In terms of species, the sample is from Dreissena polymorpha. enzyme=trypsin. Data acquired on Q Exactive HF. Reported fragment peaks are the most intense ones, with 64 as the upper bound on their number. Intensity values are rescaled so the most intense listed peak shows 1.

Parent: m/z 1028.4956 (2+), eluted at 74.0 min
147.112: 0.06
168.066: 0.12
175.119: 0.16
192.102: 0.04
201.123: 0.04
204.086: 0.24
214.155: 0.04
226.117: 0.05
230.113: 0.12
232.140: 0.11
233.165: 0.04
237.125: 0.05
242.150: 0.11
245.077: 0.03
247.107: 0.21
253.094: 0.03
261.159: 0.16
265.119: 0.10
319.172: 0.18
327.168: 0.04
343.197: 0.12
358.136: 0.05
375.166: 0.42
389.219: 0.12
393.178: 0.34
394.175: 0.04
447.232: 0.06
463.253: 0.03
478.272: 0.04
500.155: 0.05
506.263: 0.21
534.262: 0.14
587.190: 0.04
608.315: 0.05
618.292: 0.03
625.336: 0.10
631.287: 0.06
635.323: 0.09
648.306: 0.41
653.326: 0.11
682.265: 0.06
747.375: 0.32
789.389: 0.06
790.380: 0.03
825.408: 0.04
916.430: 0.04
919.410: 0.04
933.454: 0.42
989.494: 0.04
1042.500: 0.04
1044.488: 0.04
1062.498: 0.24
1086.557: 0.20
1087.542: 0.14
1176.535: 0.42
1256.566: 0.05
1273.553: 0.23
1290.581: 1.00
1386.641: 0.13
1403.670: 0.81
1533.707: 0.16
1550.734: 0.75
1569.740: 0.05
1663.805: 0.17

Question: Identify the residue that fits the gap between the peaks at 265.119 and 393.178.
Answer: The separation is 128.059, consistent with glutamine (Q) at residue mass 128.059.

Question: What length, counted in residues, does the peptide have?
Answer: It has 17 residues.

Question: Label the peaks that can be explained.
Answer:
ion	m/z
y1	175.119
y2	232.140
y3	319.172
y4	447.232
y5	534.262
y6	648.306
y7	747.375
y8	933.454
y9	1062.498
y10	1176.535
y11	1290.581
y12	1403.670
y13	1550.734
y14	1663.805
b2	265.119
b3	393.178
b4	506.263
b5	653.326
y6-NH3	631.287
y8-NH3	916.430
y9-H2O	1044.488
y11-NH3	1273.553
y12-NH3	1386.641
y13-NH3	1533.707
b2-H2O	247.107
b3-H2O	375.166
b5-H2O	635.323
a2	237.125
a5	625.336
int QL-CO	214.155
int TQ	230.113
int LF-CO	233.165
int QL	242.150
int LF	261.159
int TQL	343.197
int NNE	358.136
int QLF	389.219

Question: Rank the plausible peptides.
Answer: YTQLFINNEWVNSQSGR
How sure: 0.99